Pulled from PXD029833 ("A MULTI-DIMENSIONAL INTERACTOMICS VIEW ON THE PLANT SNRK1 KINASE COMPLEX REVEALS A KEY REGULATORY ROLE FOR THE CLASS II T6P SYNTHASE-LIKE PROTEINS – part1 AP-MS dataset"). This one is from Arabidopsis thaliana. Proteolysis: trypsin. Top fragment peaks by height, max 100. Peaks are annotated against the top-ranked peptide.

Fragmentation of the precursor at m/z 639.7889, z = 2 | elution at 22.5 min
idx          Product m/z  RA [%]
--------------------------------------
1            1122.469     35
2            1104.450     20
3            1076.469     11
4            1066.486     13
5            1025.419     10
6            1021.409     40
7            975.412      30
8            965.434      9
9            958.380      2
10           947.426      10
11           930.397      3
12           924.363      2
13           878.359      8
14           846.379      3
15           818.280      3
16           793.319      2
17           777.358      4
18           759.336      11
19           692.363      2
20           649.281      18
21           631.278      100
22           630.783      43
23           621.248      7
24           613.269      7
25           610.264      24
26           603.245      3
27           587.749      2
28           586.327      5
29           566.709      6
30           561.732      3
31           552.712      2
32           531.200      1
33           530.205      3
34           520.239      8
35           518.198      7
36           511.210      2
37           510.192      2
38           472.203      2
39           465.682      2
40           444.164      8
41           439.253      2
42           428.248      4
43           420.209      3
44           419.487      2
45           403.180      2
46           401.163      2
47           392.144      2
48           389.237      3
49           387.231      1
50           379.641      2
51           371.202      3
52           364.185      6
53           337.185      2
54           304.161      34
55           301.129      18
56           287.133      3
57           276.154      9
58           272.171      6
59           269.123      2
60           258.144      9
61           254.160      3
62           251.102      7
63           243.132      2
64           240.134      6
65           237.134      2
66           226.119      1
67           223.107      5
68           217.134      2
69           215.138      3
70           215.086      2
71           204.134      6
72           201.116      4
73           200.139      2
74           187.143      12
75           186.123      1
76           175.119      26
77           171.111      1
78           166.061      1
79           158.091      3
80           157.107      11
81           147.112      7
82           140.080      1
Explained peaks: 175.119 -> y1; 304.161 -> y2; 520.239 -> y4; 649.281 -> y5; 878.359 -> y8; 1025.419 -> y9; 1122.469 -> y10; 561.732 -> y10²⁺; 254.160 -> b2; 258.144 -> b5²⁺; 759.336 -> b7; 846.379 -> b8; 975.412 -> b9; 1104.450 -> b10; 157.107 -> y1-H2O; 158.091 -> y1-NH3; 287.133 -> y2-NH3; 237.134 -> b2-NH3; 613.269 -> b6-NH3; 958.380 -> b9-NH3; 947.426 -> a9; 1076.469 -> a10; 630.783 -> prec-H2O²⁺; 631.278 -> prec-NH3²⁺
Peptide matches:
#1 RPFGGDESEER (prob. 99%)
Mods: none; Theoretical neutral mass: 1277.5636 Da; Observed mass: 1277.563 Da; Order taken from the database: none